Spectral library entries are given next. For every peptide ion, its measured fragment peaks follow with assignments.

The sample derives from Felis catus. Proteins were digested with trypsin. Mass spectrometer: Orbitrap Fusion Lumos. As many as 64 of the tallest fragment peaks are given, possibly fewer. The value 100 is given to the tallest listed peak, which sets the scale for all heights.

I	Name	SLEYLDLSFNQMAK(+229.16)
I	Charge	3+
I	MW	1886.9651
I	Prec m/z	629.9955
101.070(6) imm Q
102.054(8) imm E
110.071(7)
120.080(38) imm F
136.075(20) imm Y
171.112(7)
173.128(55) a2
174.057(7)
175.118(10)
178.239(12)
199.107(6)
201.122(38) b2
215.138(6)
229.117(12) LD internal
230.169(23) cleaved tag
243.108(7) NQ internal
246.155(18)
259.091(13)
265.117(7)
303.100(11)
330.165(17) b3
343.253(14)
345.196(7) y4-17^2+
376.274(56) y1
392.181(8) YLD internal
414.290(6)
432.142(15)
447.311(100) y2
456.337(30)
484.764(11)
499.340(9)
501.321(13)
503.214(7)
515.302(10)
517.344(7)
529.317(20)
533.289(11)
543.369(6)
561.293(6)
578.351(44) y3
581.814(7)
586.380(6)
602.368(12)
612.354(8)
614.369(24)
636.424(8)
689.384(9) y4-17
690.396(6)
706.410(10) y4
713.436(6)
724.360(11)
727.452(8)
755.479(9)
783.478(50)
793.870(6)
820.452(11) y5
825.408(10)
871.466(6)
890.399(9)
896.562(5)
922.458(35)
968.518(10)
993.496(6)
1065.571(13)
How sure: firm

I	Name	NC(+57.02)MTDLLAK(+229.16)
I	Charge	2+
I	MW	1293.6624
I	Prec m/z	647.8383
104.052(6) imm M
110.071(14)
119.781(3)
120.080(8)
132.076(29)
136.075(5)
146.877(4)
150.636(3)
156.076(6)
158.092(4)
172.494(4)
175.118(8)
185.684(4)
230.169(40) cleaved tag
238.117(4)
247.085(11) a2
248.180(8)
256.386(4)
258.053(7) b2-17
275.080(51) b2
288.202(35)
292.079(4) C(+57.02)M internal
298.084(8)
315.111(6)
348.123(4) MTD internal
376.274(55) y1
393.125(5) C(+57.02)MT internal
406.120(17) b3
420.723(4)
430.288(5) y2-17
447.311(100) y2
457.294(5)
459.886(4)
490.140(5) b4-17
507.168(6) b4
536.309(5)
560.395(71) y3
568.058(4)
586.980(4)
605.167(5) b5-17
615.854(48)
615.894(6)
622.191(5) b5
673.479(32) y4
687.885(6)
772.934(5)
788.506(33) y5
801.422(6)
871.540(6) y6-18
889.552(45) y6
892.485(5)
943.507(22)
1002.582(5) y7-18
1020.589(19) y7
1070.537(5)
1075.576(5)
1137.651(6)
How sure: firm

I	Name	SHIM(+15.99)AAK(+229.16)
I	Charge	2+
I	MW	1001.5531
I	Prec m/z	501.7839
106.015(2)
110.071(7) imm H
136.075(3)
139.245(2)
139.252(2)
151.528(2)
152.081(3)
166.061(4)
166.086(4)
175.119(4)
178.237(7)
179.067(3)
179.142(3)
195.086(3)
197.103(8) a2
208.071(12)
223.154(6)
225.097(100) b2
230.169(11) cleaved tag
242.593(3)
246.128(3)
246.158(3)
248.180(3)
262.054(4)
310.187(3) a3
311.182(3)
313.882(14)
320.172(5) b3-18
330.173(3)
331.893(4)
338.182(36) b3
357.740(3)
376.275(16) y1
389.859(7)
407.869(5)
444.261(5)
447.312(20) y2
458.265(5) y6^2+
469.781(13) precursor-64^2+
485.215(7) b4
492.770(6)
518.349(37) y3
574.363(6)
601.386(65) y4-64
665.384(30) y4
666.467(3)
714.470(58) y5-64
750.089(3)
778.468(25) y5
781.436(5)
845.439(4)
896.196(3)
How sure: firm

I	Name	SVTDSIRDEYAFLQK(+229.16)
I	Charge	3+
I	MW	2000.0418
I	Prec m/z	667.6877
101.071(11) imm Q
110.071(12)
120.080(87) imm F
136.075(31) imm Y
159.075(6)
159.112(49) a2
175.118(13)
187.070(8)
187.107(15) b2
215.138(8)
230.169(57) cleaved tag
232.139(8)
233.164(7)
243.664(7)
248.180(8)
343.252(7)
345.155(7)
359.212(8)
376.275(100) y1
442.321(8)
445.233(12)
458.279(8)
473.325(6)
487.306(20) y2-17
504.333(87) y2
535.305(19)
545.310(27)
560.313(8)
576.332(18)
598.358(6)
617.416(51) y3
625.135(7)
647.348(13)
654.378(10)
657.334(7)
682.374(31)
692.379(19)
721.336(11)
723.386(8)
735.337(9)
764.484(20) y4
775.402(17)
799.937(11) y11^2+
820.435(15)
874.428(9) b8
889.458(18)
904.440(9)
907.466(20)
907.976(36) y13^2+
911.471(10)
924.074(6)
980.428(7)
998.589(7) y6
1003.465(27) b9
1051.466(11)
1091.526(9)
1139.528(7)
1166.528(18) b10
1177.644(8)
1192.597(6)
1209.573(17) a11
1237.562(52) b11
1356.634(18) a12
1384.631(21) b12
How sure: firm

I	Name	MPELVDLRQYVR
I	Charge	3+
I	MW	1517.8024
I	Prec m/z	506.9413
102.054(4) imm E
104.052(20) imm M
110.071(5)
120.080(12)
136.075(6) imm Y
158.092(3) y1-17
169.133(3)
175.118(14) y1
181.096(4)
183.112(3)
183.148(2)
199.107(11) PE-28 internal
201.105(3) a2
215.138(4) EL-28 internal
217.096(2)
227.102(16) PE internal
230.169(8)
243.133(4) EL internal
248.180(6)
340.185(9) PEL internal
358.142(4) b3
376.274(11)
409.235(2) y6-17^2+
417.749(100) y6^2+
419.239(3) y3-18
437.247(2) y3
463.259(7) y11^3+
472.287(3)
475.262(6) y7^2+
489.358(2)
523.341(2)
524.796(11) y8^2+
548.280(2) y4-17
554.279(5) PELVD internal
560.358(3)
561.309(2) LRQY internal
565.307(7) y4
573.347(3)
581.338(40) y9^2+
602.297(4)
632.384(4)
636.854(11) y10-18^2+
645.859(54) y10^2+
660.323(3)
660.381(3)
661.365(4)
685.872(6) y11-17^2+
694.385(83) y11^2+
699.335(3)
704.379(5) y5-17
716.341(9)
717.341(10)
750.390(4)
817.464(4) y6-17
855.530(2)
865.410(2)
898.442(4)
899.445(17)
932.488(9) y7-17
1031.558(6) y8-17
1116.591(2)
1144.638(4) y9-17
1185.651(3)
1273.678(3) y10-17
How sure: firm